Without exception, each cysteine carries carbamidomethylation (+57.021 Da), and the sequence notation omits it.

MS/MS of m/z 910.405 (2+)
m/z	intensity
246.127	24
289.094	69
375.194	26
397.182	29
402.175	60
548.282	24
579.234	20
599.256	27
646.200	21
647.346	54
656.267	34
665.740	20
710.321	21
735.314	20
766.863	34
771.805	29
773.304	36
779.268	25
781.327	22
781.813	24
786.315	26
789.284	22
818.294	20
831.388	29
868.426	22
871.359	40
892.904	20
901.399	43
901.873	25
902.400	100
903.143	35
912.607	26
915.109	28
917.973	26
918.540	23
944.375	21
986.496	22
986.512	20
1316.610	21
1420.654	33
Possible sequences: {"CQISQCGTHTVCQLK": 0.80, "anything else": 0.20}
Precursor neutral mass: 1818.795 Da
Explained peaks: 289.09 -> b(2); 397.18 -> int(GTHT); 402.18 -> b(3); 548.28 -> y(4); 599.26 -> b(5)-18; 647.35 -> y(5); 771.81 -> b(13)-18^2; 868.43 -> y(7)-17; 901.40 -> precursor-18^2; 986.51 -> y(8)

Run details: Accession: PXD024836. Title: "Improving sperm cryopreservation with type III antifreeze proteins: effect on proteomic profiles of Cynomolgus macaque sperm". Recorded for this sample: organism: Macaca fascicularis; material: sperm. Digestion protease: trypsin. The mass spectrometer used for acquisition was timsTOF Pro.